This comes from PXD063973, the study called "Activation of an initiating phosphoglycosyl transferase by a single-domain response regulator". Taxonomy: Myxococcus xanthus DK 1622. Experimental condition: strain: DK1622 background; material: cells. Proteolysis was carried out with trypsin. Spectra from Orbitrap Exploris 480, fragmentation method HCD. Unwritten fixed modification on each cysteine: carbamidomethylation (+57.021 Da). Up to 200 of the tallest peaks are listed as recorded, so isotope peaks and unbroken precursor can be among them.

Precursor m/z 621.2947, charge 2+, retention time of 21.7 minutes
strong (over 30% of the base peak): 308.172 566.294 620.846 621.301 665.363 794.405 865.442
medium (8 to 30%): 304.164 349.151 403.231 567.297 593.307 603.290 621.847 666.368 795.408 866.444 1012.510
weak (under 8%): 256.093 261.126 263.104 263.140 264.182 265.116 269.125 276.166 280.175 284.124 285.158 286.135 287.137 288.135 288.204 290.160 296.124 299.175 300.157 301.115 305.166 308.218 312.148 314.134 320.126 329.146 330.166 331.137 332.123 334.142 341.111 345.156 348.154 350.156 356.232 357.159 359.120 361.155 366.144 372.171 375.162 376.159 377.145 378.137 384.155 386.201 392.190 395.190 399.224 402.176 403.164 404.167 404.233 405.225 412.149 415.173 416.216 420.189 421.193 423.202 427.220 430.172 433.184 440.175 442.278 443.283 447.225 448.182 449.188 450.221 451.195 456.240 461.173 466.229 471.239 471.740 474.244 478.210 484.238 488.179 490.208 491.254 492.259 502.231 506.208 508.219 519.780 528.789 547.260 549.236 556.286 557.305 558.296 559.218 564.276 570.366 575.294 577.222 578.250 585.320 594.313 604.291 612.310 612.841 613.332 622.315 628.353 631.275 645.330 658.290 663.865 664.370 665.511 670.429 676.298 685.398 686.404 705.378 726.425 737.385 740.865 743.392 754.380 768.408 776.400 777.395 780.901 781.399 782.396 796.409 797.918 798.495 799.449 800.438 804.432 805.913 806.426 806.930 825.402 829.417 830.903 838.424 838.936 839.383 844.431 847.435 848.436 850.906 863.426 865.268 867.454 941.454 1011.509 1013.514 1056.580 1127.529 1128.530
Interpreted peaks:
ion	m/z
y2	304.164
y3	403.231
y4	566.294
y5	665.363
y6	794.405
y7	865.442
y8	1012.510
y9	1127.529
y9^2	564.276
b4	377.145
b5	448.182
b6	577.222
b7	676.298
y2-NH3	287.137
y3-NH3	386.201
y6-H2O	776.400
y7-H2O	847.435
b5-H2O	430.172
b6-H2O	559.218
b7-H2O	658.290
a4	349.151
a5	420.189
int DF	263.104
int VY	263.140
int AEV	300.157
int GDF	320.126
int DFA	334.142
int FAE	348.154
int FAEV	447.225
int EVYV	491.254
y2 13C	305.166
a4 13C	350.156
y3 13C	404.233
a5 13C	421.193
b5 13C	449.188
y4 13C	567.297
y5 13C	666.368
y6 13C	795.408
y6 13C2	796.409
y7-H2O 13C	848.436
y7 13C	866.444
y7 13C2	867.454
y8 13C	1013.514
y9 13C	1128.530
Rank 1: GGDFAEVYVER
P(correct): 0.99
Modified residues: none | Precursor mass error: +2.0 ppm | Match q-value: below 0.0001 | From protein: TldD protein (tldD, Q1D9D5) | Protein positions: 46-56 | Order taken from the database: E10-R11